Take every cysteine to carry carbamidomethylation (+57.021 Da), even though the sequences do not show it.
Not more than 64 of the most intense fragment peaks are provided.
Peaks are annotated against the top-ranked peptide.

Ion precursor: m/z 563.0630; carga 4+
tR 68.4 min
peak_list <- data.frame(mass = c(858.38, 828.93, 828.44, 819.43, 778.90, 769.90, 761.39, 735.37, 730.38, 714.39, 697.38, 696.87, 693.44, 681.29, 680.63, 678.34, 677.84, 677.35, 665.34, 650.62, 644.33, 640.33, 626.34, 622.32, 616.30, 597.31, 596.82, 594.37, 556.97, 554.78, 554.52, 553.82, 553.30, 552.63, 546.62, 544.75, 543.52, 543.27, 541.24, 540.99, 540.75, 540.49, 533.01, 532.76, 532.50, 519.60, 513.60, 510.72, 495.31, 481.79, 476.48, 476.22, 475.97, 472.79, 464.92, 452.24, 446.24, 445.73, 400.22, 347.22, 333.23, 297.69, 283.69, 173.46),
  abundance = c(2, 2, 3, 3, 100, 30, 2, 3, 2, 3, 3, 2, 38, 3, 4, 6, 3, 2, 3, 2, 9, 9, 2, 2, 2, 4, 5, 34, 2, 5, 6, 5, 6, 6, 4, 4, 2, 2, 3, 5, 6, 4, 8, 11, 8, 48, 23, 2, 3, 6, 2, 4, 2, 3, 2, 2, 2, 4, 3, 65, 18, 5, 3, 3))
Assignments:
644.33,y13++
730.38,y15++ +TA
778.90,y16++ +P
519.60,y16+++
828.44,y17++ +V
552.63,y17+++
495.31,b5
594.37,b6 +V
297.69,b6++
693.44,b7 +V
347.22,b7++
481.79,b10++ +PTA
769.90,y16-H2O++
819.43,y17-H2O++
472.79,b10-H2O++
Peptide: ARGPIVVPTAGEEVPGNSGSVKK
Probability correct: 60%
Alternatives: other (40%)
Neutral mass: 2248.223 Da

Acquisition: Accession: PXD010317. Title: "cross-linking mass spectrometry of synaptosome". Species: Mus musculus. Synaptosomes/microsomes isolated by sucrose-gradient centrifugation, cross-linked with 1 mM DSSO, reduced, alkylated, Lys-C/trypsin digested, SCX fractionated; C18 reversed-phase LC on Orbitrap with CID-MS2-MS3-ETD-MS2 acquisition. Proteolytic enzyme: trypsin. Fragmentation: CID; instrument: LTQ Orbitrap Elite.